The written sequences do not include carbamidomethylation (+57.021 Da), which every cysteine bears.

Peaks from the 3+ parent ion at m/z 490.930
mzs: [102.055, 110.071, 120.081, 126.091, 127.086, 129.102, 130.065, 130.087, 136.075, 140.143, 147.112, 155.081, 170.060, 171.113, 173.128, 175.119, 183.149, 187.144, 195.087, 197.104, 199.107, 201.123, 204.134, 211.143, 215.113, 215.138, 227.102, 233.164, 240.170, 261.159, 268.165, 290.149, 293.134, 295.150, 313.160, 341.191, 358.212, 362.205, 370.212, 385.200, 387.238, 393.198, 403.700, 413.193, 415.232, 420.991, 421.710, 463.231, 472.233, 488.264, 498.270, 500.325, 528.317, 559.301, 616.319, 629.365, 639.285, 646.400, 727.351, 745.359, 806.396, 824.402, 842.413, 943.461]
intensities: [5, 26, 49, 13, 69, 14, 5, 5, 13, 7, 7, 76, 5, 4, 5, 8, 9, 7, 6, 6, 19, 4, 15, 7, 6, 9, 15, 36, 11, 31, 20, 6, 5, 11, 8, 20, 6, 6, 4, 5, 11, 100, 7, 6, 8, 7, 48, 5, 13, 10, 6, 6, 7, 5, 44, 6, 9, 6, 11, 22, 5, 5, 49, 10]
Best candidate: GPLFLTPEGAFHGK - 0.99
Theoretical neutral mass: 1469.7667 Da | Cleavages seen: 12 of 13 | From protein: Diaminobutyrate-pyruvate aminotransferase (SCO6279, Q93S10)
Labelled peaks:
102.055 → immonium E
110.071 → immonium H
120.081 → immonium F
127.086 → a2
129.102 → y1-H2O
130.087 → y1-NH3
147.112 → y1
155.081 → b2
171.113 → internal-TP-CO
183.149 → internal-PL-CO
187.144 → internal-LT-CO
195.087 → internal-HG
199.107 → internal-TP
204.134 → y2
211.143 → internal-PL
215.138 → internal-LT
227.102 → internal-PE
233.164 → internal-LF-CO
240.170 → a3
261.159 → internal-LF
268.165 → b3
341.191 → y3
358.212 → internal-PLF
362.205 → internal-FLT
387.238 → a4
413.193 → y8-NH3²⁺
415.232 → b4
421.710 → y8²⁺
463.231 → y9-H2O²⁺
472.233 → y9²⁺
488.264 → y4
500.325 → a5
528.317 → b5
559.301 → y5
616.319 → y6
629.365 → b6
639.285 → internal-PEGAFH
727.351 → y7-H2O
745.359 → y7
824.402 → y8-H2O
842.413 → y8
943.461 → y9

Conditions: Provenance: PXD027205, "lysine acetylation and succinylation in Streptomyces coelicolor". The biological source of the sample is Streptomyces coelicolor. Sample conditions: strain: M145; material: mycelium cells; medium: TSB with 50 mM glucose; time: log phase, 2 days. The sample was digested using trypsin. The instrument was Q Exactive HF-X, and the fragmentation method was HCD.